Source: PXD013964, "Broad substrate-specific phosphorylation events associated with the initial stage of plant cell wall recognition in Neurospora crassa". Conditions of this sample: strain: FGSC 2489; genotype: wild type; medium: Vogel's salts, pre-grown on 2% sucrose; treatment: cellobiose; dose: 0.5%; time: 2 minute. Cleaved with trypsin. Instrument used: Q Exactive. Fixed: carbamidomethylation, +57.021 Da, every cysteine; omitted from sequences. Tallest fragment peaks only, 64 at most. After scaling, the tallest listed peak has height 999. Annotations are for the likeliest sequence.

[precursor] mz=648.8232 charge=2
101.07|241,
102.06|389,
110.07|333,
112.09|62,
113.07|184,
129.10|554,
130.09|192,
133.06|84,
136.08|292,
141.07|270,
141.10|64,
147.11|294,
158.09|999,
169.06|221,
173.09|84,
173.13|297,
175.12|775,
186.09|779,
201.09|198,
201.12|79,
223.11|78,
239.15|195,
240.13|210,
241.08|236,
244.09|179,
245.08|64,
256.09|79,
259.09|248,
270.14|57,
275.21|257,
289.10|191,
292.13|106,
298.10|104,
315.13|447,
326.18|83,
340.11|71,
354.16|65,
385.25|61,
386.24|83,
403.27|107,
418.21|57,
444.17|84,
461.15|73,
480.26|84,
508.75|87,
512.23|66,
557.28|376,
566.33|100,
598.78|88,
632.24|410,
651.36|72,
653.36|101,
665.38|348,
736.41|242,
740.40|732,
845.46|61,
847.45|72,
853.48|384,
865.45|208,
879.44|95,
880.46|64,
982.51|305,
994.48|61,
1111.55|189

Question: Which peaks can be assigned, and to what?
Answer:
- y1 +K, 147.11
- y2 +K, 275.21
- y3 +Q, 403.27
- y4 +Y, 566.33
- y5 +S, 653.36
- y6 +S, 740.40
- y7 +L, 853.48
- b2 +NA, 186.09
- b3 +E, 315.13
- b4 +E, 444.17
- y1-H2O, 129.10
- y1-NH3, 130.09
- y3-H2O, 385.25
- y3-NH3, 386.24
- b2-NH3, 169.06
- b3-NH3, 298.10
- a2, 158.09
- int(AE-CO), 173.09
- int(LS-CO), 173.13
- int(AE), 201.09
- int(LS), 201.12
- int(EE-H2O), 241.08
- int(EE), 259.09
- int(YQ), 292.13
- Imm-Q, 101.07
- Imm-E, 102.06
- Imm-Y, 136.08

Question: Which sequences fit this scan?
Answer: NAEELSSYQKK - 99%

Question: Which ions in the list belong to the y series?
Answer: y1, y2, y3, y4, y5, y6 and y7.

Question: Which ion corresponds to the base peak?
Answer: m/z 158.09 is assigned as a2, that is, the first 2 residues (NA), charge 1+, minus CO.